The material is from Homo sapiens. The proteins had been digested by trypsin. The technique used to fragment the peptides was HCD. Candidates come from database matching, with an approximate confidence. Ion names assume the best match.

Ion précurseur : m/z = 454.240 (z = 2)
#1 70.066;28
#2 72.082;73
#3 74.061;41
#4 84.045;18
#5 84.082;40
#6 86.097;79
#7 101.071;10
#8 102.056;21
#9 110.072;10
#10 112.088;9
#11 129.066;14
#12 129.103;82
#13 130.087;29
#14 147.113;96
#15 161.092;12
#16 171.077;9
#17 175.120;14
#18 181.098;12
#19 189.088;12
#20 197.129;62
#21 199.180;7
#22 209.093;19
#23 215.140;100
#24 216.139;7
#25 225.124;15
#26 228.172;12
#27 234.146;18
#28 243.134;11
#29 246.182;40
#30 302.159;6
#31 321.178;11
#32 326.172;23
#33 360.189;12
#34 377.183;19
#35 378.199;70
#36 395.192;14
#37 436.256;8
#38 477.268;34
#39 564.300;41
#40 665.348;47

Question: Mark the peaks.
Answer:
a2: 215.140
y1: 147.113
y1-H2O: 129.103
imm(L/I): 86.097
imm(V): 72.082
y4: 378.199
y7: 665.348
imm(T): 74.061
y6: 564.300
imm(K-NH3): 84.082
y5: 477.268
y1-NH3: 130.087
b3-H2O: 326.172
a1: 102.056
y2: 234.146
imm(E-H2O): 84.045
b2-H2O: 225.124
TS internal: 189.088
TS-CO internal: 161.092
y4-H2O: 360.189
b2: 243.134
y3: 321.178
TS-H2O internal: 171.077

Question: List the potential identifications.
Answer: EITSVGSSK
Est. probability: 99%

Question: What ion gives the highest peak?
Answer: Assignment for m/z 215.140: a2, i.e. the first 2 residues (EI), charge 1+, minus CO.